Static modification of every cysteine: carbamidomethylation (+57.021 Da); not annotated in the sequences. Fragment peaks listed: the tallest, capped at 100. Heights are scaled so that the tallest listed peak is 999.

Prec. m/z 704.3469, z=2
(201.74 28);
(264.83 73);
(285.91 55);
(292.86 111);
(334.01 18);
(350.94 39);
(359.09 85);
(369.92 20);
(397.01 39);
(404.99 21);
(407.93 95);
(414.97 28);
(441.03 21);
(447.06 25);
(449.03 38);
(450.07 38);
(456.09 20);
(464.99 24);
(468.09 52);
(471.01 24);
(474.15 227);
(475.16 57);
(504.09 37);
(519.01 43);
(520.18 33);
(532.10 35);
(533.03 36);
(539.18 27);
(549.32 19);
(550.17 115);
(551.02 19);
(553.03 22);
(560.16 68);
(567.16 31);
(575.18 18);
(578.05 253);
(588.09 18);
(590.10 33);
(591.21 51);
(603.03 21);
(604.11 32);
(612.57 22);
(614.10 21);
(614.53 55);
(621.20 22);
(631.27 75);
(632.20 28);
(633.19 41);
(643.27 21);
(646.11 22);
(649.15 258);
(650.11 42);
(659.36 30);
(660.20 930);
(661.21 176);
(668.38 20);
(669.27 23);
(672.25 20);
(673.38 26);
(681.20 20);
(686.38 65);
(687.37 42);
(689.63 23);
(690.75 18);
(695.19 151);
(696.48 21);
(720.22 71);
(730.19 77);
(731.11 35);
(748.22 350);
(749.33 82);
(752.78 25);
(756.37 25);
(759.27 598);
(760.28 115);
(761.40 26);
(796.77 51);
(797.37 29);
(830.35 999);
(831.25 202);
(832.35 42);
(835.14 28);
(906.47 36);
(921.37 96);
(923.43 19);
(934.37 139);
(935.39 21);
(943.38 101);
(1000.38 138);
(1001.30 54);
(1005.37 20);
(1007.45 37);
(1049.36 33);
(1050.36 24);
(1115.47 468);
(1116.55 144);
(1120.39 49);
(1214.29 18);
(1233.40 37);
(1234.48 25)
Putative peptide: YEDGLAVWDALR (prob. 99%)
PTMs: none
Molecular formula: C64H94N16O20
Monoisotopic mass: 1406.6830 Da
Bonds covered: 10 of 11
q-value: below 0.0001
Fragment matches: 359.09 is y3+ +ALR; 474.15 is y4+ +D; 660.20 is y5+ +W; 759.27 is y6+ +V; 830.35 is y7+ +A; 943.38 is y8+ +L; 1000.38 is y9+ +G; 1115.47 is y10+ +D; 292.86 is b2+ +YE; 407.93 is b3+ +D; 464.99 is b4+ +G; 578.05 is b5+ +L; 649.15 is b6+ +A; 748.22 is b7+ +V; 934.37 is b8+ +W; 1049.36 is b9+ +D; 1120.39 is b10+ +A; 1233.40 is b11+ +L; 456.09 is y4-H2O+; 643.27 is y5-NH3+; 447.06 is b4-H2O+; 560.16 is b5-H2O+; 730.19 is b7-H2O+; 550.17 is a5+; 621.20 is a6+; 720.22 is a7+; 695.19 is precursor-H2O++; 475.16 is y4+ isotope; 650.11 is b6+ isotope; 661.21 is y5+ isotope; 731.11 is b7-H2O+ isotope; 749.33 is b7+ isotope; 760.28 is y6+ isotope; 831.25 is y7+ isotope; 935.39 is b8+ isotope; 1001.30 is y9+ isotope; 1050.36 is b9+ isotope; 1116.55 is y10+ isotope; 1234.48 is b11+ isotope

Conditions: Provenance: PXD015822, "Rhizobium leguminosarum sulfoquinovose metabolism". The sample analysed here came from Rhizobium cf. leguminosarum. Conditions of this sample: material: whole cell lysate; treatment: sulfoquinovose. Protease: trypsin. Recorded with CID fragmentation (instrument: LTQ Orbitrap Elite). Fragment masses are of low resolution, good to about 0.5 m/z.